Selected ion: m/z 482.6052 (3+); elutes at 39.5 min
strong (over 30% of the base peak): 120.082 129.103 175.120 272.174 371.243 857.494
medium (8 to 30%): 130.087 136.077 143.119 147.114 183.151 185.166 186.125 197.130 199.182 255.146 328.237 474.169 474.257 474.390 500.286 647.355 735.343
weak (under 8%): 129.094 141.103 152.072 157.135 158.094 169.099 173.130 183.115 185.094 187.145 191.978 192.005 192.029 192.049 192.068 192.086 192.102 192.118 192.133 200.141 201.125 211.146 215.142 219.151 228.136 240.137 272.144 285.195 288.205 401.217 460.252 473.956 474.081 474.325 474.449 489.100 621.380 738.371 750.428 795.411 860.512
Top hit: M(ox)EALKPLFVEPR (confidence 99%)
PTMs: oxidation on M1; Elemental formula: C66H108N16O18S; Backbone bonds with an ion: 6 of 11
What each peak is: 120.082 [imm(F)], 158.094 [y1-NH3], 175.120 [y1], 255.146 [y2-NH3], 272.174 [y2], 401.217 [y3], 500.286 [y4], 647.355 [y5], 857.494 [y7]

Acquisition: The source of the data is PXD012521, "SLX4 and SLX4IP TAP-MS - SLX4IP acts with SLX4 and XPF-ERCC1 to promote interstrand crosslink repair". Sample organism: Homo sapiens. Sample details: strain: HEK293T; material: cells; treatment: mitomycin C; dose: 100 ng/ml; time: 24 h; extract: tandem affinity purification (streptavidin and S-protein beads). Protease for the digest: trypsin. Peptides were fragmented with HCD and the spectra were recorded on Q Exactive.